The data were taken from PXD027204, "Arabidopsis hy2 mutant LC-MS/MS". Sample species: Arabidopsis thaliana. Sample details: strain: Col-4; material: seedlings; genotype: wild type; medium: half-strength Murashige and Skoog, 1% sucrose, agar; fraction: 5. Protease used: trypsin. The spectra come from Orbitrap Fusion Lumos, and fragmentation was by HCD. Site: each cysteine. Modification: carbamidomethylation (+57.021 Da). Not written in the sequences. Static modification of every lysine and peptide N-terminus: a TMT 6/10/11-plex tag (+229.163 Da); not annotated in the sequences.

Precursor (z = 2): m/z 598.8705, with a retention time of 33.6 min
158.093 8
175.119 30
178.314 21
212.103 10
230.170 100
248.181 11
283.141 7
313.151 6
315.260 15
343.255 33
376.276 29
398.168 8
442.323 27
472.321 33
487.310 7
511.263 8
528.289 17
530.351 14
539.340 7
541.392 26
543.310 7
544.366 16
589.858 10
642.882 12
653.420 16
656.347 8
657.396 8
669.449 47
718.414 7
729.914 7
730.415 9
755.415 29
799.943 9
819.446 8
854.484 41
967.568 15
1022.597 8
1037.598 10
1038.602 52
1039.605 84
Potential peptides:
1) LVVQPNAAR - 99%
Modified residues: only the fixed ones; Monoisotopic mass: 1195.7240 Da; Precursor error: +2.0 ppm; Explained intensity: 48%; Bond coverage: 5 of 8; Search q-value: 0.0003; Precursor neutral mass: 1195.726 Da; Order not shown by the fragments: P5-A8
Peaks accounted for: 158.093 y1-NH3+, 175.119 y1+, 230.170 whole tag, 283.141 PNA internal, 315.260 a1+, 343.255 b1+, 442.323 b2+, 511.263 y5-NH3+, 528.289 y5+, 541.392 b3+, 656.347 y6+, 669.449 b4+, 755.415 y7+, 854.484 y8+